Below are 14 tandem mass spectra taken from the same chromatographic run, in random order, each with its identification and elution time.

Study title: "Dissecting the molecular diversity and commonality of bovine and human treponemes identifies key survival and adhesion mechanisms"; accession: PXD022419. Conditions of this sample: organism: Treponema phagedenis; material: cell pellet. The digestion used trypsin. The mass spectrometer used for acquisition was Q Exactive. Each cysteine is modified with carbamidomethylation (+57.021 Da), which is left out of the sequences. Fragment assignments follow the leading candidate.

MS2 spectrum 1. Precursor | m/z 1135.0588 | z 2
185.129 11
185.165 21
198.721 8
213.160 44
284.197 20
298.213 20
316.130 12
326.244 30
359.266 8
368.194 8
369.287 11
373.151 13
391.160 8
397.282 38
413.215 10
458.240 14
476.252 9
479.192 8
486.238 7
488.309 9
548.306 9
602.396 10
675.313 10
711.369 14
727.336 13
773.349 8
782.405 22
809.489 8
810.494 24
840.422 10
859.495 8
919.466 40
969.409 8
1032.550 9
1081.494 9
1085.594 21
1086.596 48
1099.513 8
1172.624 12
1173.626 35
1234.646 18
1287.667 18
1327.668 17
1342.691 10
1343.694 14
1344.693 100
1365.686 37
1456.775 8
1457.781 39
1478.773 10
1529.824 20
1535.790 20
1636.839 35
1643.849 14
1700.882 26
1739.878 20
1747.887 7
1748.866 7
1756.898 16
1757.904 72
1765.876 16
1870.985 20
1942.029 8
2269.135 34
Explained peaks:
* 919.466 = y8
* 1365.686 = y12
* 1636.839 = y15
* 2269.135 = parent
* 782.405 = y7
* 1535.790 = y14
* 1234.646 = y11
* 1765.876 = y16
* 711.369 = y6
* 373.151 = b4-H2O
* 316.130 = b3-H2O
* 1478.773 = y13
* 548.306 = y5
* 1032.550 = y9
* 773.349 = b8-H2O
* 391.160 = b4
* 486.238 = b5-H2O
* 1748.866 = y16-NH3
* 1747.887 = y16-H2O
Candidate: EGFGIETGLMTTIHAYTATQK (very high)
Elution time: 67.5 minutes

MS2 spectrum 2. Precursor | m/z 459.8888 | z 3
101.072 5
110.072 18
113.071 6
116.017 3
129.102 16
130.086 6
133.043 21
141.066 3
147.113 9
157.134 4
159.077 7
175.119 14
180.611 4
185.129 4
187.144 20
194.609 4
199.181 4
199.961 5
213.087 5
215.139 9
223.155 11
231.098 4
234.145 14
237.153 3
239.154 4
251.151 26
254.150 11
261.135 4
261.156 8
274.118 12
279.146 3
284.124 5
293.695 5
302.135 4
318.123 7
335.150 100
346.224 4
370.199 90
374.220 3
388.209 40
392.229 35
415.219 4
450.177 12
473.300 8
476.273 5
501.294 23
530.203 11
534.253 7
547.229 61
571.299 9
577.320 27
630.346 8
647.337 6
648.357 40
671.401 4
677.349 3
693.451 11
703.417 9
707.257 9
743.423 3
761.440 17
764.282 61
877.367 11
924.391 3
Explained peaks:
* 335.150 = y2
* 370.199 = b3-H2O
* 764.282 = y6
* 547.229 = y4
* 388.209 = b3
* 251.151 = b2
* 501.294 = b4
* 133.043 = immonium C(cam)
* 110.072 = immonium H
* 175.119 = y1
* 450.177 = y3
* 274.118 = y4^2
* 877.367 = y7
* 223.155 = a2
* 530.203 = y4-NH3
* 707.257 = y5
* 473.300 = a4
* 318.123 = y2-NH3
* 213.087 = PD internal
* 194.609 = b3^2
* 671.401 = b6
Candidate: HIHILGCPDCR (very high)
Probably co-isolated: GTLATEISK (2+), giving y1 147.113, b2 159.077, y2 234.145, y4 476.273, y5 577.320, y6 648.357, y7 761.440
Elution time: 29.6 minutes

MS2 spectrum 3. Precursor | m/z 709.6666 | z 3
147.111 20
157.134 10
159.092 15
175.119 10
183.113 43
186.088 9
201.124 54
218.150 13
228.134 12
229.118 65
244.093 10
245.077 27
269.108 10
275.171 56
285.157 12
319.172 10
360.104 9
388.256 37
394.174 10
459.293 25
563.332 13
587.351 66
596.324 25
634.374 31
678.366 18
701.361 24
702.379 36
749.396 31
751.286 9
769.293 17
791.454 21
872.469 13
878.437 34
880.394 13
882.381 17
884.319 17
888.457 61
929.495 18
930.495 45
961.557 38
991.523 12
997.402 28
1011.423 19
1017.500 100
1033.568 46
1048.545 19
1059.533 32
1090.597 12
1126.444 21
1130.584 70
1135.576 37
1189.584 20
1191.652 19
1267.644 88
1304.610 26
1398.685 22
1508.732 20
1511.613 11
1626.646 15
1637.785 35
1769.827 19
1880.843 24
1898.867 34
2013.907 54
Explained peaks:
* 1017.500 = y10
* 1267.644 = y12
* 1130.584 = y11
* 587.351 = y7
* 229.118 = b2
* 888.457 = y9
* 275.171 = y3
* 2013.907 = y18
* 201.124 = a2
* 388.256 = y4
* 702.379 = y8
* 1637.785 = y15-NH3
* 1898.867 = y17
* 997.402 = b8
* 245.077 = DE internal
* 459.293 = y5
* 1398.685 = y13
* 1508.732 = y14-H2O
* 147.111 = y1
* 1769.827 = y16
* 159.092 = immonium W
* 218.150 = y2
* 244.093 = DQ internal
* 269.108 = MH internal
* 360.104 = DED internal
Candidate: LDEDQQMHIEWDGAAIGAK (very high)
Probably co-isolated: LNTEGILTLSETK (2+), giving b2 228.134, y6 678.366, y7 791.454, y9 961.557, y10 1090.597, y11 1191.652
Elution time: 54.1 minutes

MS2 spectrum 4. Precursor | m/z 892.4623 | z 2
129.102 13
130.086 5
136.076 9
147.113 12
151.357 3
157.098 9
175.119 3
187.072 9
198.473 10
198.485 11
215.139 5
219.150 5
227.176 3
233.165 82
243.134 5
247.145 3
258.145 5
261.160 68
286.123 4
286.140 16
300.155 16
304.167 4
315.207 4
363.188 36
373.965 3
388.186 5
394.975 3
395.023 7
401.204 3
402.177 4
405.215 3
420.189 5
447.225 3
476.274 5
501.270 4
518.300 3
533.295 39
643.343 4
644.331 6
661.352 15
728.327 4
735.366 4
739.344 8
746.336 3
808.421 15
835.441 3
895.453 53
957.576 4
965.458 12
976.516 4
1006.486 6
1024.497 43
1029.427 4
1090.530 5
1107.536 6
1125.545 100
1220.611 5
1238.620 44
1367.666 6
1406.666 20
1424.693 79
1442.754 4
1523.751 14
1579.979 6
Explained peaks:
* 1125.545 = y10
* 233.165 = a2
* 1424.693 = y13
* 261.160 = b2
* 895.453 = y8
* 1238.620 = y11
* 1024.497 = y9
* 533.295 = y5
* 363.188 = y3
* 1406.666 = y13-H2O
* 300.155 = GEL internal
* 286.140 = VGE internal
* 808.421 = y7
* 661.352 = y6
* 1523.751 = y14
* 129.102 = y1-H2O
* 147.113 = y1
* 187.072 = GE internal
* 157.098 = VG internal
* 1006.486 = y9-H2O
* 1107.536 = y10-H2O
* 644.331 = y6-NH3
* 1367.666 = y12
* 219.150 = FV-CO internal
* 476.274 = y4
* 420.189 = SFQG internal
* 1220.611 = y11-H2O
* 243.134 = EL internal
* 130.086 = y1-NH3
* 258.145 = y2-H2O
* 215.139 = LT internal
* 304.167 = FVG internal
* 643.343 = y6-H2O
* 247.145 = FV internal
* 401.204 = GELT internal
Candidate: LFVGELTESFQGISEK (very high)
Elution time: 66.7 minutes

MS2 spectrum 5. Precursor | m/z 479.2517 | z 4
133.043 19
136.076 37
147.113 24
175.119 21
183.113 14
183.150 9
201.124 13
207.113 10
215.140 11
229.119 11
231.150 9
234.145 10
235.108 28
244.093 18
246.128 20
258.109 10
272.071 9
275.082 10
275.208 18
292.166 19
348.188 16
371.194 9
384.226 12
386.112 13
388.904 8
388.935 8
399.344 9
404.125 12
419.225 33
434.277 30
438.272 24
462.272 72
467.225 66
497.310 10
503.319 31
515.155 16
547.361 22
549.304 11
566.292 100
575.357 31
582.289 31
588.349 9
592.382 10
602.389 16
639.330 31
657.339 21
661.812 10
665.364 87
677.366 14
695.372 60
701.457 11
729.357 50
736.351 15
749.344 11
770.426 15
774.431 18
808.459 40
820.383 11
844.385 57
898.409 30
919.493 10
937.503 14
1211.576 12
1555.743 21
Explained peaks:
* 462.272 = b4
* 695.372 = y5
* 808.459 = y6
* 136.076 = immonium Y
* 575.357 = b5
* 434.277 = a4
* 438.272 = y3
* 147.113 = y1
* 547.361 = a5
* 133.043 = immonium C(cam)
* 275.208 = y2
* 348.188 = y5^2
* 677.366 = y5-H2O
* 937.503 = y7
* 386.112 = CNE-H2O internal
* 404.125 = CNE internal
* 1211.576 = y9
* 549.304 = y4-NH3
* 919.493 = y7-H2O
* 661.812 = y10-NH3^2
* 371.194 = IEQ internal
Candidate: KVSFIQCNEIEQYKK (very high)
Elution time: 37.0 minutes

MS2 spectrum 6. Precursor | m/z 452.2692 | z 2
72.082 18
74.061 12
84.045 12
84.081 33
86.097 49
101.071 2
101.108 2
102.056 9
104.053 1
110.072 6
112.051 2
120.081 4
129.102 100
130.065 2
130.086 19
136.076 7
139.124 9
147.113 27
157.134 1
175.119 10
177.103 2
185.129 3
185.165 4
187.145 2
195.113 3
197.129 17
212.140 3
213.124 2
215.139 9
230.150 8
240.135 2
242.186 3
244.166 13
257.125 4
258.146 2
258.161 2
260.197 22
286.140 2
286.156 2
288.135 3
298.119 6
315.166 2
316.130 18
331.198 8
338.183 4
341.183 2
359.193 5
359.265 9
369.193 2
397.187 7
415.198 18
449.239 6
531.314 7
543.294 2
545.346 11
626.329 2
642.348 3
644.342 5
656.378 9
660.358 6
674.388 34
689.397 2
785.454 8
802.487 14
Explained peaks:
* 129.102 = y1-H2O
* 86.097 = immonium L/I
* 674.388 = y5
* 84.081 = immonium K-NH3
* 147.113 = y1
* 260.197 = y2
* 130.086 = y1-NH3
* 72.082 = immonium V
* 415.198 = EWV internal
* 316.130 = EW internal
* 802.487 = y6
* 74.061 = a1
* 84.045 = immonium E-H2O
* 545.346 = y4
* 656.378 = y5-H2O
* 102.056 = immonium E
* 359.265 = y3
* 785.454 = y6-NH3
* 331.198 = a3
* 230.150 = b2
* 397.187 = EWV-H2O internal
* 298.119 = EW-H2O internal
* 359.193 = b3
* 644.342 = b5
* 242.186 = y2-H2O
* 288.135 = EW-CO internal
* 212.140 = b2-H2O
* 543.294 = KEWV internal
* 341.183 = b3-H2O
* 258.161 = WV-CO internal
* 286.156 = WV internal
* 626.329 = b5-H2O
* 213.124 = b2-NH3
* 258.146 = KE internal
* 101.108 = immonium K
* 240.135 = KE-H2O internal
Candidate: TKEWVLK (very high)
Elution time: 29.5 minutes

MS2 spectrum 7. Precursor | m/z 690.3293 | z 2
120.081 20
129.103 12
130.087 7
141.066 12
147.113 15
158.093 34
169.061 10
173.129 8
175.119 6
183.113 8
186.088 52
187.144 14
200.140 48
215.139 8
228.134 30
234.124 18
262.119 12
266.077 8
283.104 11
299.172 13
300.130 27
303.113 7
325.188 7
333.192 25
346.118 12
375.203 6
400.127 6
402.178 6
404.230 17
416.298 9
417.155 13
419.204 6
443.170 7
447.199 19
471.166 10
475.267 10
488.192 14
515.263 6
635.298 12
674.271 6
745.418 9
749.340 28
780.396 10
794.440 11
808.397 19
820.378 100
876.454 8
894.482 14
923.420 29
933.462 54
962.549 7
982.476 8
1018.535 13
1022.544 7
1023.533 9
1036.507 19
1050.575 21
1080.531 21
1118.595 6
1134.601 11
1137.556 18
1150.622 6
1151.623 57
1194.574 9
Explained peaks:
* 820.378 = y7
* 933.462 = y8
* 186.088 = b2
* 158.093 = a2
* 749.340 = y6
* 300.130 = b3
* 333.192 = y2
* 1080.531 = y9
* 120.081 = immonium F
* 447.199 = b4
* 234.124 = NF-CO internal
* 404.230 = y3
* 147.113 = y1
* 417.155 = ANCA internal
* 299.172 = IAN internal
* 635.298 = y5
* 346.118 = ANC internal
* 262.119 = NF internal
* 129.103 = y1-H2O
* 283.104 = b3-NH3
* 169.061 = b2-NH3
* 475.267 = y4
* 1194.574 = y10
* 303.113 = CAA internal
* 130.087 = y1-NH3
* 402.178 = y7-NH3^2
* 419.204 = a4
* 375.203 = NFI internal
Candidate: NANFIANCAAWK (very high)
Probably co-isolated: GALTIDNENYLR (2+), giving y1 175.119, y6 808.397, y7 923.420, y8 1036.507, y9 1137.556
Elution time: 47.9 minutes

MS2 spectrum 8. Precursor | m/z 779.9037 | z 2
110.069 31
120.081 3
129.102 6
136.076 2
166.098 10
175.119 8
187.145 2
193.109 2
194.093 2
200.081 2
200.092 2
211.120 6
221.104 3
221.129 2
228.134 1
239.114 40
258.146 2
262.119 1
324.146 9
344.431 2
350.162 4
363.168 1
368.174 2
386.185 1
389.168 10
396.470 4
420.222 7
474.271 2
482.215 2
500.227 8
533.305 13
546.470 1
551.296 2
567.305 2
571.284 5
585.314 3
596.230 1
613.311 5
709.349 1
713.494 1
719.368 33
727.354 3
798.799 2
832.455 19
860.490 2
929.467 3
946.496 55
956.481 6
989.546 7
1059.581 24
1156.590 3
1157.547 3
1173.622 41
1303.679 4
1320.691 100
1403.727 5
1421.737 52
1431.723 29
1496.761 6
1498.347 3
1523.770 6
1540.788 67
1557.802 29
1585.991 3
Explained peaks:
* 1320.691 = y12
* 946.496 = y9
* 1421.737 = y13
* 1173.622 = y11
* 239.114 = b2
* 719.368 = y7
* 1059.581 = y10
* 832.455 = y8
* 533.305 = y5
* 175.119 = y1
* 500.227 = b4
* 420.222 = y4
* 211.120 = a2
* 613.311 = b5
* 1403.727 = y13-H2O
* 120.081 = immonium F
* 1156.590 = y11-NH3
* 585.314 = a5
* 929.467 = y9-NH3
* 727.354 = b6
* 221.104 = b2-H2O
* 368.174 = b3-H2O
* 482.215 = b4-H2O
* 228.134 = NI internal
* 262.119 = FN internal
* 709.349 = b6-H2O
* 363.168 = TFN internal
* 386.185 = b3
Candidate: HTFNINLGEIGTSR (very high)
Elution time: 49.0 minutes

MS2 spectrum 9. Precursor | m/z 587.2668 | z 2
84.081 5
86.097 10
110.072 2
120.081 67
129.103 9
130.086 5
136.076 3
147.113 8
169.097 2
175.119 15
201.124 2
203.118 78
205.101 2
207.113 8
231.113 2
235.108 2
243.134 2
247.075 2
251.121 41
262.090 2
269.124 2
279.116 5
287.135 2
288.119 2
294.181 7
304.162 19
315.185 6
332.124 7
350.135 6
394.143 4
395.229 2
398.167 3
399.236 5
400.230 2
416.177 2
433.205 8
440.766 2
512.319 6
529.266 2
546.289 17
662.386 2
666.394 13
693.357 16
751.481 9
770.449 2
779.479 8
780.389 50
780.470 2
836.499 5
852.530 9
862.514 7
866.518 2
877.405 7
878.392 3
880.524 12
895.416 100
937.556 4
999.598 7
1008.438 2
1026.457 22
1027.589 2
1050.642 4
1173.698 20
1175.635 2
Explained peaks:
* 895.416 = y7
* 120.081 = immonium F
* 780.389 = y6
* 251.121 = a2
* 1026.457 = y8
* 304.162 = y2
* 546.289 = y4
* 693.357 = y5
* 175.119 = y1
* 86.097 = immonium L/I
* 207.113 = SF-CO internal
* 433.205 = y3
* 332.124 = DSF-H2O internal
* 877.405 = y7-H2O
* 350.135 = DSF internal
* 279.116 = b2
* 394.143 = b3
* 878.392 = y7-NH3
* 247.075 = MD internal
* 529.266 = y4-NH3
* 416.177 = y3-NH3
* 287.135 = y2-NH3
* 243.134 = IE internal
* 235.108 = SF internal
* 1008.438 = y8-H2O
Candidate: FMDSFIEER (very high)
Probably co-isolated: RIEIPGLTFK (2+), giving y1 147.113, y2 294.181, y3 395.229, b3 399.236, b4 512.319, y6 662.386, b6 666.394, b7 779.479, b8 880.524, b9 1027.589
Elution time: 53.6 minutes

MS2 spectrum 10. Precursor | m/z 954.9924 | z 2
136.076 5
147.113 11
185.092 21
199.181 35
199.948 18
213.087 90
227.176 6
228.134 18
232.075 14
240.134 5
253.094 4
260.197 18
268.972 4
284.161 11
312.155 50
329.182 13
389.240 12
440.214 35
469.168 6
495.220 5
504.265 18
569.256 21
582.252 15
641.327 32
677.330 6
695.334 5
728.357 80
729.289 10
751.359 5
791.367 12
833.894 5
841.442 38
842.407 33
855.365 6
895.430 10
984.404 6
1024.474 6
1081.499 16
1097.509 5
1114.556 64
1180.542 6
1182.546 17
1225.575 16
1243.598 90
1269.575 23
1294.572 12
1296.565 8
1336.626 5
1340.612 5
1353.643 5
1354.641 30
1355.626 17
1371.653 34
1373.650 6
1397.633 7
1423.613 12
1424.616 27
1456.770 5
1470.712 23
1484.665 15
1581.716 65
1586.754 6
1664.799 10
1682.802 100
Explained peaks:
* 1682.802 = y14
* 1243.598 = y10
* 213.087 = PD internal
* 728.357 = y6
* 1114.556 = y9
* 312.155 = PDV internal
* 841.442 = y7
* 199.181 = a2
* 440.214 = PDVQ internal
* 1371.653 = y11
* 641.327 = y5
* 1354.641 = y11-NH3
* 569.256 = PDVQE internal
* 185.092 = PD-CO internal
* 228.134 = VQ internal
* 260.197 = y2
* 504.265 = y4
* 389.240 = y3
* 147.113 = y1
* 1664.799 = y14-H2O
* 729.289 = PDVQEC internal
* 469.168 = SHDE internal
* 227.176 = b2
* 677.330 = y11-H2O^2
* 1353.643 = y11-H2O
* 495.220 = HDEL internal
* 253.094 = HD internal
Candidate: LLPDVQECILSHDELK (very high)
Elution time: 56.0 minutes

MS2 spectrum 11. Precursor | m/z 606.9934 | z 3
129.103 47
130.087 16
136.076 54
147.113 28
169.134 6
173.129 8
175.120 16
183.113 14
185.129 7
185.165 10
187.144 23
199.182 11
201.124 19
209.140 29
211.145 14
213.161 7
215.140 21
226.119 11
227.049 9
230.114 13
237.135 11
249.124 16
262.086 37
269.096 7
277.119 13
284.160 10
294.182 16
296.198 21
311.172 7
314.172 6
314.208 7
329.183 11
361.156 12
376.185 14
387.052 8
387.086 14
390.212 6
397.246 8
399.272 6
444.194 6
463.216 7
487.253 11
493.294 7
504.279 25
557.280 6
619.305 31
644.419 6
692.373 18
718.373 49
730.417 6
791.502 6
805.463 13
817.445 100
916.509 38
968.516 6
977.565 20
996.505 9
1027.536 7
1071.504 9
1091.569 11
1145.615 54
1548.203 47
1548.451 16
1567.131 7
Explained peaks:
* 817.445 = y7
* 1145.615 = y10
* 718.373 = y6
* 129.103 = y1-H2O
* 916.509 = y8
* 262.086 = b2
* 619.305 = y5
* 147.113 = y1
* 504.279 = y4
* 296.198 = VTL-H2O internal
* 130.087 = y1-NH3
* 376.185 = y3
* 361.156 = b3
* 329.183 = VTQ internal
* 487.253 = y4-NH3
* 314.208 = VTL internal
* 311.172 = VTQ-H2O internal
* 1027.536 = y9-NH3
* 557.280 = b5-H2O
* 314.172 = VVD internal
* 444.194 = b4-H2O
Candidate: TCVTLVTQVVVDKNDK (very high)
Elution time: 56.2 minutes

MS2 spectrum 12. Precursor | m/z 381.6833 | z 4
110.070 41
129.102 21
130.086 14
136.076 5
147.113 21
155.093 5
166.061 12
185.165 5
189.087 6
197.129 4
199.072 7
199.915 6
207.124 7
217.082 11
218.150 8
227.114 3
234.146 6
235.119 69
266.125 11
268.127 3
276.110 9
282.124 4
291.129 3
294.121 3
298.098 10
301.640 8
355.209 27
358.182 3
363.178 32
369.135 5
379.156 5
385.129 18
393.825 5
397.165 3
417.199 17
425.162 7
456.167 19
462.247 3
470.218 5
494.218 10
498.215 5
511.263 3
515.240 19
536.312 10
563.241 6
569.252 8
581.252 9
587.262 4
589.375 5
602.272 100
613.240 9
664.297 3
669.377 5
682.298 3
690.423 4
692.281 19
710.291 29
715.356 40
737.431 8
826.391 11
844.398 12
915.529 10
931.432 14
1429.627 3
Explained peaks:
* 602.272 = y5
* 235.119 = PH internal
* 110.070 = immonium H
* 715.356 = y6
* 363.178 = PHQ internal
* 710.291 = PHQMSE internal
* 355.209 = y3
* 129.102 = y1-H2O
* 147.113 = y1
* 456.167 = SCHA internal
* 515.240 = y4
* 385.129 = SCH internal
* 417.199 = SELS internal
* 130.086 = y1-NH3
* 931.432 = y8
* 844.398 = y7
* 217.082 = SE internal
* 266.125 = HQ internal
* 826.391 = y7-H2O
* 494.218 = PHQM internal
* 298.098 = CH internal
* 581.252 = PHQMS internal
* 218.150 = y2
* 301.640 = y5^2
* 207.124 = PH-CO internal
* 199.072 = SE-H2O internal
* 189.087 = SE-CO internal
* 498.215 = y4-NH3
* 369.135 = CHA internal
* 587.262 = y10-NH3^2
* 197.129 = b2
* 664.297 = y11^2
* 358.182 = y6^2
* 462.247 = b4
* 397.165 = HQM internal
Candidate: VPHQMSELSCHAK (very high)
Elution time: 23.4 minutes

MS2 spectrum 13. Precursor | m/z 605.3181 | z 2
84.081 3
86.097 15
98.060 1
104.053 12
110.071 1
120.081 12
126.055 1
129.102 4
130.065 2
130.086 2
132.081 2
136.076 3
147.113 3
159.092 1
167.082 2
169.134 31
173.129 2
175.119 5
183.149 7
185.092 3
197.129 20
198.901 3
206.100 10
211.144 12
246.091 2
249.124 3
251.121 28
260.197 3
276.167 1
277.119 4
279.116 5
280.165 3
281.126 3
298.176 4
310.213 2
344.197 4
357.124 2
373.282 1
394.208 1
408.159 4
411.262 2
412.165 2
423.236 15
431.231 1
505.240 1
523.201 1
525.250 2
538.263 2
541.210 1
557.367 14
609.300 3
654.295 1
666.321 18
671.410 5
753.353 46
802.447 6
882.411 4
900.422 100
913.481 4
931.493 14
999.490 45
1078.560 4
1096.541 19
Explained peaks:
* 900.422 = y8
* 753.353 = y7
* 999.490 = y9
* 169.134 = PV-CO internal
* 197.129 = PV internal
* 1096.541 = y10
* 666.321 = y6
* 86.097 = immonium L/I
* 423.236 = y3
* 120.081 = immonium F
* 211.144 = b2
* 183.149 = a2
* 175.119 = y1
* 344.197 = PVF internal
* 882.411 = y8-H2O
* 249.124 = FT internal
* 609.300 = y5
* 310.213 = b3
* 538.263 = y4
* 431.231 = PVFS internal
* 276.167 = y2
Candidate: IPVFSGADFTR (very high)
Probably co-isolated: MFEMNPSIIK (2+), giving y1 147.113, y2 260.197, b2 279.116, y3 373.282, b3 408.159, y5 557.367, y6 671.410, y7 802.447, y8 931.493, y9 1078.560
Elution time: 54.8 minutes

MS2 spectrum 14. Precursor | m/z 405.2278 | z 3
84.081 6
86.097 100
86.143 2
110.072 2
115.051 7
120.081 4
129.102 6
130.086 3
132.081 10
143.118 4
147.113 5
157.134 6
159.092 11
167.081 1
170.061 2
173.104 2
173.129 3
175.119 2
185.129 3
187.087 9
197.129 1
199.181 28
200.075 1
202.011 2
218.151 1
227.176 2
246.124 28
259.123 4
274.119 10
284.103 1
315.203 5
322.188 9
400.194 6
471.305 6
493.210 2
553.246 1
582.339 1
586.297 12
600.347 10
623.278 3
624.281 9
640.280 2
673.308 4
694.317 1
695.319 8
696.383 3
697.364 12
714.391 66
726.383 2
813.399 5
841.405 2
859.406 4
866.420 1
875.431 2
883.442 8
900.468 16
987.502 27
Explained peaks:
* 86.097 = immonium L/I
* 714.391 = y6
* 246.124 = SW-CO internal
* 199.181 = a2
* 987.502 = y8
* 900.468 = y7
* 697.364 = y6-NH3
* 159.092 = immonium W
* 274.119 = SW internal
* 600.347 = y5
* 883.442 = y7-NH3
* 84.081 = immonium K-NH3
* 471.305 = y4
* 129.102 = y1-H2O
* 400.194 = NER internal
* 147.113 = y1
* 315.203 = y3
* 130.086 = y1-NH3
* 696.383 = y6-H2O
* 227.176 = b2
* 582.339 = y5-H2O
* 218.151 = y2
Candidate: LISWNERPAK (very high)
Elution time: 33.4 minutes